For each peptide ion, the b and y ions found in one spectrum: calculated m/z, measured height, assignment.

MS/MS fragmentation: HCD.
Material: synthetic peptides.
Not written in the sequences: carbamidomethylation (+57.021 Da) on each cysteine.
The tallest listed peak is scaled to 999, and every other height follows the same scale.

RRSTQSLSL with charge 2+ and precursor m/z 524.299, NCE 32
[132.102,301] "y1"
[219.134,999] "y2"
[313.210,105] "b2"
[315.178,192] "b5^2"
[358.694,620] "b6^2"
[415.236,525] "b7^2"
[458.752,985] "b8^2"
[501.289,155] "b4"
[829.464,145] "b7"
[891.489,90] "y8"

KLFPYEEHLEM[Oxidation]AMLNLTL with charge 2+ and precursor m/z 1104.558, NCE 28
[132.102,21] "y1"
[233.150,111] "y2"
[242.186,53] "b2"
[346.234,38] "y3"
[389.255,415] "b3"
[460.277,75] "y4"
[573.361,46] "y5"
[643.824,22] "b10^2"
[649.371,43] "b5"
[704.401,37] "y6"
[717.342,115] "b11^2"
[752.861,481] "b12^2"
[778.413,88] "b6"
[780.376,115] "y13^2"
[818.381,473] "b13^2"
[874.923,515] "b14^2"
[907.456,88] "b7"
[910.434,44] "y15^2"
[922.474,20] "y8"
[931.944,999] "b15^2"
[983.968,26] "y16^2"
[988.486,869] "b16^2"
[1039.010,423] "b17^2"
[1044.515,101] "b8"
[1157.599,90] "b9"
[1286.642,81] "b10"
[1301.659,19] "y11"
[1433.677,27] "b11"
[1504.714,18] "b12"

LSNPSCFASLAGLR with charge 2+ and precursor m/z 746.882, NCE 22
[175.119,49] "y1"
[201.123,51] "b2"
[288.203,9] "y2"
[315.166,167] "b3"
[345.224,124] "y3"
[412.219,21] "b4"
[416.262,126] "y4"
[497.761,7] "y9^2"
[499.251,41] "b5"
[529.346,61] "y5"
[541.277,10] "y10^2"
[589.803,999] "y11^2"
[616.378,155] "y6"
[646.824,879] "y12^2"
[659.282,37] "b6"
[687.415,171] "y7"
[690.340,93] "y13^2"
[806.350,51] "b7"
[834.483,189] "y8"
[877.387,46] "b8"
[994.514,150] "y9"
[1077.503,20] "b10"
[1081.546,106] "y10"
[1148.541,35] "b11"
[1178.599,735] "y11"
[1292.642,41] "y12"
[1318.646,13] "b13"
[1379.674,14] "y13"

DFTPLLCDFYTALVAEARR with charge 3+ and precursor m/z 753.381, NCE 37
[175.119,665] "y1"
[201.632,29] "y3^2"
[263.103,706] "b2"
[301.672,12] "y5^2"
[331.220,25] "y2"
[351.206,43] "y6^2"
[364.150,171] "b3"
[402.257,249] "y3"
[407.748,32] "y7^2"
[443.267,50] "y8^2"
[493.791,106] "y9^2"
[531.300,63] "y4"
[574.287,13] "b5"
[575.322,124] "y10^2"
[602.337,175] "y5"
[648.857,999] "y11^2"
[701.405,124] "y6"
[706.370,301] "y12^2"
[786.385,812] "y13^2"
[814.489,103] "y7"
[842.927,806] "y14^2"
[885.526,109] "y8"
[899.469,366] "y15^2"
[947.996,547] "y16^2"
[986.574,127] "y9"
[998.520,33] "y17^2"
[1149.637,78] "y10"
[1296.706,64] "y11"
[1411.733,23] "y12"
[1571.763,27] "y13"

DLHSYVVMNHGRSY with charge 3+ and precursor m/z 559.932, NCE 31
[182.081,185] "y1"
[229.118,50] "b2"
[269.113,52] "y2"
[310.151,446] "y5^2"
[358.174,13] "b6^2"
[366.177,537] "b3"
[367.172,279] "y6^2"
[425.214,76] "y3"
[432.693,212] "y7^2"
[453.209,168] "b4"
[482.227,999] "y8^2"
[482.236,999] "y4"
[531.761,222] "y9^2"
[598.779,20] "b10^2"
[613.293,217] "y10^2"
[616.273,224] "b5"
[619.295,587] "y5"
[656.809,713] "y11^2"
[715.341,568] "b6"
[725.338,289] "y12^2"
[733.338,706] "y6"
[814.409,287] "b7"
[864.378,535] "y7"
[945.450,59] "b8"
[963.447,244] "y8"
[1059.493,41] "b9"
[1062.515,96] "y9"
[1225.578,37] "y10"
[1312.610,29] "y11"